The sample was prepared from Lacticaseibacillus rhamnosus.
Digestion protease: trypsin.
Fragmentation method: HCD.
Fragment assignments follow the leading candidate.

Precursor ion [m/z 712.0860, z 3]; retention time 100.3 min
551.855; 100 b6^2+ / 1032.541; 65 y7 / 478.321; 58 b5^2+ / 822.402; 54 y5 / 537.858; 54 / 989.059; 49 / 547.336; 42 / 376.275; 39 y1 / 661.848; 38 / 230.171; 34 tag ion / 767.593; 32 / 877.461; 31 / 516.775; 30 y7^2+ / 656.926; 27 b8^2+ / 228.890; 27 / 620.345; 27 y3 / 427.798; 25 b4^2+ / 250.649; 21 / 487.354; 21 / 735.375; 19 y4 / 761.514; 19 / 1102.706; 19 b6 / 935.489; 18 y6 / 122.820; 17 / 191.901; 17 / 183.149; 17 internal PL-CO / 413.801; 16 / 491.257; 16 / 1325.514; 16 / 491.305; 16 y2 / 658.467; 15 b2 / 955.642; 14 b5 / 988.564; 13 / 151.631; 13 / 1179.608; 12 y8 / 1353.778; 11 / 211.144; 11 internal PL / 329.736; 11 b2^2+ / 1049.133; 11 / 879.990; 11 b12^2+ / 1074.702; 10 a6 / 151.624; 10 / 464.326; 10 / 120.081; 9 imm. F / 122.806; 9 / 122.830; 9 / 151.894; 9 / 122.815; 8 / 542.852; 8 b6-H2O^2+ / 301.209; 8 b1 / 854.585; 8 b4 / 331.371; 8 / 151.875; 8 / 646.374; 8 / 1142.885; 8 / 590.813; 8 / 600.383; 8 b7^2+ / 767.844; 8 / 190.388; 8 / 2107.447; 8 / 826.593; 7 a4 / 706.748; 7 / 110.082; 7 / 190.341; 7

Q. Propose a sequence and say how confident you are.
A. [TMT6plex]-AK[TMT6plex]PVTFPLSDEDK[TMT6plex] [99%]

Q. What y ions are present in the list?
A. y1, y2, y3, y4, y5, y6, y7 and y8.

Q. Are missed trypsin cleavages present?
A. Count: 0.

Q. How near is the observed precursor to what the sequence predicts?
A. The error is +3.4 ppm, given a calculated m/z of 712.0836.

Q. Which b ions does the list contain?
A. b1, b2, b4, b5, b6, b7, b8 and b12.